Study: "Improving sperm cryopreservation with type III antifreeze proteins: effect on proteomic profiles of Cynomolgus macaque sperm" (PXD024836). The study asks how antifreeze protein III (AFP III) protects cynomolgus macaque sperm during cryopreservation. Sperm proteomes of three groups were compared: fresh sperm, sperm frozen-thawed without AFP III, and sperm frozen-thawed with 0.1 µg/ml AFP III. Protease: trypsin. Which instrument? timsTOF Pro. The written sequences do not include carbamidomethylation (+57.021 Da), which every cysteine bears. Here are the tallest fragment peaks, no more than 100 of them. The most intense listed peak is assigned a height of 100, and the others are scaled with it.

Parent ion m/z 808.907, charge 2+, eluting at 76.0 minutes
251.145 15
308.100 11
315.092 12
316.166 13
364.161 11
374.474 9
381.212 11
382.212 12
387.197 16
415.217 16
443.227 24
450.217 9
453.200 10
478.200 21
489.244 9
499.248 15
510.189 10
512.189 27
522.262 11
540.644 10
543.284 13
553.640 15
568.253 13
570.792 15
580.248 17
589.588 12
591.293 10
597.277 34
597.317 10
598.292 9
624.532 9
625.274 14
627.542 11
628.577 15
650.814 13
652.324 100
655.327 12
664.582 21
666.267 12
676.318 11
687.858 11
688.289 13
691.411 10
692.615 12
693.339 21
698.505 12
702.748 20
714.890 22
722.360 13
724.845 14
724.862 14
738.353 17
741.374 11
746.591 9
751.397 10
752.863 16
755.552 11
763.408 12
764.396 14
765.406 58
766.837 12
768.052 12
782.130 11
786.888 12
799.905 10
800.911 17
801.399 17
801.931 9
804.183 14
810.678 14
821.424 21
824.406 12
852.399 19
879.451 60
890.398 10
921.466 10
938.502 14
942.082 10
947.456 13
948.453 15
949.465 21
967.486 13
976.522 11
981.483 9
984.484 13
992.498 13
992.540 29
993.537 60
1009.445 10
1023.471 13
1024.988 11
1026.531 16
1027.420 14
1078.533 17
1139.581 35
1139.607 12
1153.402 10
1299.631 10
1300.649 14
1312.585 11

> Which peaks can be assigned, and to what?
381.212,y3
652.324,y6
765.406,y7
879.451,y8
992.540,y9
1139.607,y10
1299.631,y11
625.274,b5
738.353,b6
852.399,b7
948.453,b8-NH3
597.277,a5
824.406,a7
799.905,prec-H2O 2+
512.189,internal GFCF
568.253,internal FCFL

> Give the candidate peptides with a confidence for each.
LGFCFLNLPSSFSK (prob. 99%)